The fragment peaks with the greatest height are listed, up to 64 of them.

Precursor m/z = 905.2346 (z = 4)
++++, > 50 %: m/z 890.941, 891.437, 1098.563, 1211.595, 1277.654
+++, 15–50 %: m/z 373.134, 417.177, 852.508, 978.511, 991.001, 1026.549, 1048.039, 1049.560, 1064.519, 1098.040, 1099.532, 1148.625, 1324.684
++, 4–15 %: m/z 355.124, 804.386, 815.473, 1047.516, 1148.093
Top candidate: TAKPVILEPMMLVTITVPEENLGDVMGHVTARR
Estimated confidence: toss-up
Close rivals: none in contention
Observed mass: 3616.909 Da
Fragment matches:
355.124,internal EEN-H2O
373.134,internal EEN
852.508,b8
890.941,y16++
891.437,y16++ 13C
991.001,y18++
1026.549,y9
1148.625,b32+++

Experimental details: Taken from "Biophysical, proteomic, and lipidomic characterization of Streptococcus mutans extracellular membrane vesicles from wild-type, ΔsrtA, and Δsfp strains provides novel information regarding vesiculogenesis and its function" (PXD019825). The sample under study is from Streptococcus mutans serotype C. Conditions of this sample: material: cytoplasmic membrane; medium: Terleckyj defined medium; genotype: srtA deletion. Protein cleavage by trypsin. MS/MS acquired on Q Exactive HF.